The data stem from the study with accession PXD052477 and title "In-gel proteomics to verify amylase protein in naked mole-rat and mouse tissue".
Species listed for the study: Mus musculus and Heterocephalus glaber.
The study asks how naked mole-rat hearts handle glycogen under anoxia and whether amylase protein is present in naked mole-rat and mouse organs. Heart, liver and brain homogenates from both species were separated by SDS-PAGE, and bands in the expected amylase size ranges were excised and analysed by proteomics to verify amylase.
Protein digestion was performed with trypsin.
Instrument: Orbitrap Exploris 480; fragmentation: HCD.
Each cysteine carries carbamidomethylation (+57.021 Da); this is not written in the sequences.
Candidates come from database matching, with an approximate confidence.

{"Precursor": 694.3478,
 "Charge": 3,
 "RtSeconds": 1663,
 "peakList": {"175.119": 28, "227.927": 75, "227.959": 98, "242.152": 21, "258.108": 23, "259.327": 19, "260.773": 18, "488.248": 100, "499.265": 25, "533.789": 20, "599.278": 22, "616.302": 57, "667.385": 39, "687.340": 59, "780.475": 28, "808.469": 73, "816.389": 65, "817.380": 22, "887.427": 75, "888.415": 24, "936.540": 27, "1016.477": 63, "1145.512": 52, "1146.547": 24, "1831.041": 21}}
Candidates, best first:
1) SSRPAPVLQEEAEAQPTDR [confident, 99%]
PTMs: none
Calculated mass: 2080.0185 Da
Mass error: +1.5 ppm
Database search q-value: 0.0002
What each peak is: y1 at 175.119, int(LQ) at 242.152, int(QE) at 258.108, y4 at 488.248, b5 at 499.265, y5-17 at 599.278, y5 at 616.302, y6 at 687.340, a8 at 780.475, b8 at 808.469, y7 at 816.389, y8 at 887.427, b9 at 936.540, y9 at 1016.477, y10 at 1145.512